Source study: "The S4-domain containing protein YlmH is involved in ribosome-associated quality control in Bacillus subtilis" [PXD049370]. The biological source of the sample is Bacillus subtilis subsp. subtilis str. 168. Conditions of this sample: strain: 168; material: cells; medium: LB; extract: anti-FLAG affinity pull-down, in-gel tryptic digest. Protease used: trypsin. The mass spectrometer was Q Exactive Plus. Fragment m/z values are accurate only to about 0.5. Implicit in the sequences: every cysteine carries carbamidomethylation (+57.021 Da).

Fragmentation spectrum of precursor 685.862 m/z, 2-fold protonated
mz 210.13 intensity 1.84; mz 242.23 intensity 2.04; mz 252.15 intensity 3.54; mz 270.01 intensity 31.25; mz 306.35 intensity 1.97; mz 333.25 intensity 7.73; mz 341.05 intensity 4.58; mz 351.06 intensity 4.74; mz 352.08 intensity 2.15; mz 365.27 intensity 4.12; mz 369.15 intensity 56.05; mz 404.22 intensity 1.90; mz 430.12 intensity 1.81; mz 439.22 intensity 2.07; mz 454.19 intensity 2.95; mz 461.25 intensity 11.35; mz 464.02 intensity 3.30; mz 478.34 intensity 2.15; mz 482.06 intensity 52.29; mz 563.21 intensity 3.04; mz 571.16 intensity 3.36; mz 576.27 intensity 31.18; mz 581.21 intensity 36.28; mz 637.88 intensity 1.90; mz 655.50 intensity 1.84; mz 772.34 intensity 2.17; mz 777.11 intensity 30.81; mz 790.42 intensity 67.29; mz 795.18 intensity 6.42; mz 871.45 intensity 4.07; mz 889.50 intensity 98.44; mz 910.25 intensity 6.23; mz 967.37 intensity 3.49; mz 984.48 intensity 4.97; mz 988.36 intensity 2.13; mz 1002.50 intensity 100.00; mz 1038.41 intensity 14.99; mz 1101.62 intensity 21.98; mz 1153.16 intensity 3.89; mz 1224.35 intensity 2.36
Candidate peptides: {"(+26.02)-DQVIVTIDGADAK": "85%"}
Matched intensity: 90% | From protein: Ribonuclease R (rnr, O32231) | Measured neutral mass: 1369.709 Da | Order not fixed by the main ion series: D1-Q2, T6-I7, D11-A12
Peak assignments:
mz 210.13 intensity 1.84 ?; mz 242.23 intensity 2.04 a_2; mz 252.15 intensity 3.54 b_2-H2O; mz 270.01 intensity 31.25 b_2; mz 306.35 intensity 1.97 ?; mz 333.25 intensity 7.73 y_3; mz 341.05 intensity 4.58 a_3; mz 351.06 intensity 4.74 b_3-H2O; mz 352.08 intensity 2.15 ?; mz 365.27 intensity 4.12 ?; mz 369.15 intensity 56.05 b_3; mz 404.22 intensity 1.90 y_4; mz 430.12 intensity 1.81 ?; mz 439.22 intensity 2.07 ?; mz 454.19 intensity 2.95 a_4; mz 461.25 intensity 11.35 y_5; mz 464.02 intensity 3.30 b_4-H2O; mz 478.34 intensity 2.15 ?; mz 482.06 intensity 52.29 b_4; mz 563.21 intensity 3.04 b_5-H2O; mz 571.16 intensity 3.36 ?; mz 576.27 intensity 31.18 y_6; mz 581.21 intensity 36.28 b_5; mz 637.88 intensity 1.90 ?; mz 655.50 intensity 1.84 ?; mz 772.34 intensity 2.17 y_8-H2O; mz 777.11 intensity 30.81 ?; mz 790.42 intensity 67.29 y_8; mz 795.18 intensity 6.42 ?; mz 871.45 intensity 4.07 y_9-H2O; mz 889.50 intensity 98.44 y_9; mz 910.25 intensity 6.23 b_8; mz 967.37 intensity 3.49 b_9; mz 984.48 intensity 4.97 y_10-H2O; mz 988.36 intensity 2.13 ?; mz 1002.50 intensity 100.00 y_10; mz 1038.41 intensity 14.99 b_10; mz 1101.62 intensity 21.98 y_11; mz 1153.16 intensity 3.89 ?; mz 1224.35 intensity 2.36 b_12